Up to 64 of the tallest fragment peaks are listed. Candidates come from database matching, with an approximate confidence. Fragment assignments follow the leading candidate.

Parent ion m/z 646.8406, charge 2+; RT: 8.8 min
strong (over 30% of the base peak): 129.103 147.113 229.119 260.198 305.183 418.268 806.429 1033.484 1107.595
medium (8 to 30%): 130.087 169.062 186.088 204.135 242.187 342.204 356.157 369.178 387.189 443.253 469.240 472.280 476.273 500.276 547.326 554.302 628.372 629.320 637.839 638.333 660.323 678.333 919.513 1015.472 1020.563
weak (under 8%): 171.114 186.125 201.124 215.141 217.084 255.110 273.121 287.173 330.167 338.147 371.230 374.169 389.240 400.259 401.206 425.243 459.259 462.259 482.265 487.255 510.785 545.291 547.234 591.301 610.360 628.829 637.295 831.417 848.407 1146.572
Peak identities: 129.10: y1-H2O | 130.09: y1-NH3 | 147.11: y1 | 169.06: b2-NH3 | 186.09: b2 | 201.12: internal DI-CO | 215.14: internal TI | 217.08: internal SE | 229.12: internal DI | 242.19: y2-H2O | 255.11: b3-H2O | 260.20: y2 | 273.12: b3 | 356.16: b4-H2O | 374.17: b4 | 459.26: a5 | 462.26: y4 | 469.24: b5-H2O | 487.26: b5 | 510.79: y9²⁺ | 545.29: y10-H2O²⁺ | 554.30: y10²⁺ | 591.30: y5 | 637.84: precursor-H2O²⁺ | 638.33: precursor-NH3²⁺ | 660.32: y6-H2O | 678.33: y6 | 806.43: y7 | 831.42: b8 | 919.51: y8 | 1015.47: b10-H2O | 1020.56: y9 | 1033.48: b10 | 1107.60: y10 | 1146.57: b11
Peptide: GQSTIKSESDIK
Est. probability: 99%
Modifications: none | Calculated monoisotopic mass: 1291.6620 Da | Error: +3.6 ppm | Share of listed intensity explained: 57% | From protein: Formate-dependent phosphoribosylglycinamide formyltransferase (purT, Q6M0Z5) | Organism: Methanococcus maripaludis | Measured neutral mass: 1291.667 Da

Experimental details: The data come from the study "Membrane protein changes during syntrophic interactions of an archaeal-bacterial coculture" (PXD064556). Organisms in this study: Nitratidesulfovibrio vulgaris str. Hildenborough and Methanococcus maripaludis S2. Digestion: trypsin. Recorded with HCD fragmentation (instrument: Orbitrap Exploris 480).